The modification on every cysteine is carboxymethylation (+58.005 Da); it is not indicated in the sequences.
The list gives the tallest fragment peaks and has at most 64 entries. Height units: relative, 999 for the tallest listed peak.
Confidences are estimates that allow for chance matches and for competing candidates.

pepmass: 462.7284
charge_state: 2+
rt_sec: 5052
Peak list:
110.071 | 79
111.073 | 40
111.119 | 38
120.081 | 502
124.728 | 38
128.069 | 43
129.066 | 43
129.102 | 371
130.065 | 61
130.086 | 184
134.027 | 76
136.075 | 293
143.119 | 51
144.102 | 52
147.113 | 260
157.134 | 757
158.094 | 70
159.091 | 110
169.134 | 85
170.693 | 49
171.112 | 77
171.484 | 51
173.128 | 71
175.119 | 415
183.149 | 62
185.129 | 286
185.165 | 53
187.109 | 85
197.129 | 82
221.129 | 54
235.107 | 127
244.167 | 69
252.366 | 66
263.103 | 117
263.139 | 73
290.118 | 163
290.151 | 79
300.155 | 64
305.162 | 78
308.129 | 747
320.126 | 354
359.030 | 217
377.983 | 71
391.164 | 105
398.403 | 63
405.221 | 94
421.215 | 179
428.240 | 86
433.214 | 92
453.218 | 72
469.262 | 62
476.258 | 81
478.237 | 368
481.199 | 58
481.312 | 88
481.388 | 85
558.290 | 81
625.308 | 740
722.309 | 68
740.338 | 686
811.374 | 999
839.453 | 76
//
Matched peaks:
147.113 → y1 +K
308.129 → y2 +C
421.215 → y3 +L
478.237 → y4 +G
625.308 → y5 +F
740.338 → y6 +D
811.374 → y7 +A
185.129 → b2 +IA
300.155 → b3 +D
129.102 → y1-H2O
130.086 → y1-NH3
290.118 → y2-H2O
722.309 → y6-H2O
157.134 → a2
263.103 → DF internal
320.126 → DFG internal
391.164 → ADFG internal
433.214 → DFGL internal
120.081 → imm(F)
Suggested sequence: IADFGLCK
Estimated confidence: firm
Molecular formula: C41H65N9O13S
Theoretical neutral mass: 923.4423 Da
Matched intensity: 66%
Bonds covered: 7 of 7

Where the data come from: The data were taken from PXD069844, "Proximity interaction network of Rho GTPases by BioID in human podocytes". Organism of origin: Homo sapiens. Recorded for this sample: material: immortalized podocytes, streptavidin pulldown; treatment: BioID bait Rac1; genotype: nucleotide-free mutant. The proteins had been digested by trypsin. Acquisition instrument: Orbitrap Fusion.